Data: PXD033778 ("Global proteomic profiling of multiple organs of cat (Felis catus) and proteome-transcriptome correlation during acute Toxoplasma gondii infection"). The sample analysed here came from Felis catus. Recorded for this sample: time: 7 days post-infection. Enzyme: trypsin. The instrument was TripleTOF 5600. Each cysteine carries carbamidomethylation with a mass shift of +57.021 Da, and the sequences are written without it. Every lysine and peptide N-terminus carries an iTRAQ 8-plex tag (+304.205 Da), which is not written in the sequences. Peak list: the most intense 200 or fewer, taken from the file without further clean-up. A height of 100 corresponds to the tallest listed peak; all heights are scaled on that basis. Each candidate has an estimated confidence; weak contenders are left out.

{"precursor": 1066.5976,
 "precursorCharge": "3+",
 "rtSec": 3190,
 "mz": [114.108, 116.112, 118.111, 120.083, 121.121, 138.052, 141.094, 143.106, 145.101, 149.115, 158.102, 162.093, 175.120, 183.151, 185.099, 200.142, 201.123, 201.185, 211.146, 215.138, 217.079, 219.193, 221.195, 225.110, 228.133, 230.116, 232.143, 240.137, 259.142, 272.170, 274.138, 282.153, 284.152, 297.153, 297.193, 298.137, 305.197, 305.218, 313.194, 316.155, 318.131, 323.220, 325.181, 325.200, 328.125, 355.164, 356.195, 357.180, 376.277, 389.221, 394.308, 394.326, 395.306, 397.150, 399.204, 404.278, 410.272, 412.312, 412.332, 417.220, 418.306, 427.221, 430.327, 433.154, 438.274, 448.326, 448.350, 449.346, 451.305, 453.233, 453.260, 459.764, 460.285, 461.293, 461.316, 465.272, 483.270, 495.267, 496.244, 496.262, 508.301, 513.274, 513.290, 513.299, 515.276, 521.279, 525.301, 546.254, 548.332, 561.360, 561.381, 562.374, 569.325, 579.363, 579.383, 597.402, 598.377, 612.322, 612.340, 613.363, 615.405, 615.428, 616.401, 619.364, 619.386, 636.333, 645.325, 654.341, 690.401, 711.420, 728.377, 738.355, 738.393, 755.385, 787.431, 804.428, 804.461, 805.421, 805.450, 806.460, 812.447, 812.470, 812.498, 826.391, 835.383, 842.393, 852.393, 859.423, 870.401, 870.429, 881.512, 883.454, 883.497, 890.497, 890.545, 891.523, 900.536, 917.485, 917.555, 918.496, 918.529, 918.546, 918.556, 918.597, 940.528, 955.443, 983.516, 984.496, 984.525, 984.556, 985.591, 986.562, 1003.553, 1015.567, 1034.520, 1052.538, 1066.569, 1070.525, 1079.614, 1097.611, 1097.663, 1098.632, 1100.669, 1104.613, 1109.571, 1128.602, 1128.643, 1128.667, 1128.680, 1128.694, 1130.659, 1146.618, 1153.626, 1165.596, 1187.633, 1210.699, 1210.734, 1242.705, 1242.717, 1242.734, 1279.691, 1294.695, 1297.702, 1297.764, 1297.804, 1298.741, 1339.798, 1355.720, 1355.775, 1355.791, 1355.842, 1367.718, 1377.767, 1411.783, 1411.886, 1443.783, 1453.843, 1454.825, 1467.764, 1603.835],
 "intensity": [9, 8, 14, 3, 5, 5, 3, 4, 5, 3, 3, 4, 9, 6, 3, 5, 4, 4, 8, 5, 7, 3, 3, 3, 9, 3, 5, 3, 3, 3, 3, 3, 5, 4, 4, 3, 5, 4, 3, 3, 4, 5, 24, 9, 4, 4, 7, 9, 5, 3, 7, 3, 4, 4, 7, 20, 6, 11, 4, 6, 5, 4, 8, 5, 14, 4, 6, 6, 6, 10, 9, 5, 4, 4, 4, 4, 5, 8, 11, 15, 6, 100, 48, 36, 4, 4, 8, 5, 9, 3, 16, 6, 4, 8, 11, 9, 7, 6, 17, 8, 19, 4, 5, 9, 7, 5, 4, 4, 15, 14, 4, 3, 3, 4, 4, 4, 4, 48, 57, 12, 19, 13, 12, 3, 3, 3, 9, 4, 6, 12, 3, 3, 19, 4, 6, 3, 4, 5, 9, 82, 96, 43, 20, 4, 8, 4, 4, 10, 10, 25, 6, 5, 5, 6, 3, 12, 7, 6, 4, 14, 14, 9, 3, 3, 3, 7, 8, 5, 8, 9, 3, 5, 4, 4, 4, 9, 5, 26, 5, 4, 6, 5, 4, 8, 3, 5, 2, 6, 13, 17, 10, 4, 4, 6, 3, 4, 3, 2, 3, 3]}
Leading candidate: VGSAADIPINISETDLSLLTATVVPPSGR (prob. 99%)
Modifications: only the fixed ones
Elemental formula: C133[13C]7H237N36[15N]O47
Calculated mass: 3196.7498 Da
Precursor error: +6.6 ppm
Bonds covered: 22 of 28
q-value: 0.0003
Neutral mass: 3196.771 Da
Peak identities:
ion	m/z
reporter ion	114.108
reporter ion	116.112
reporter ion	118.111
reporter ion	121.121
y1	175.120
IS internal	201.123
LT internal	215.138
IN internal	228.133
y2	232.143
TAT internal	274.138
SET internal	318.131
y4-NH3	399.204
b1	404.278
SETD internal	433.154
b2	461.293
y5-H2O	495.267
y5-NH3	496.244
y5	513.274
PINIS internal	525.301
b3	548.332
y6	612.340
b4	619.364
PINISE internal	654.341
b5	690.401
y7	711.420
b6-H2O	787.431
b6	805.421
y16-NH3++	805.450
y8	812.470
y9	883.497
b7	918.529
y10	984.556
b8	1015.567
y11-H2O	1079.614
y11	1097.611
b9	1128.667
y12	1210.699
b10	1242.705
y13	1297.764
b11	1355.791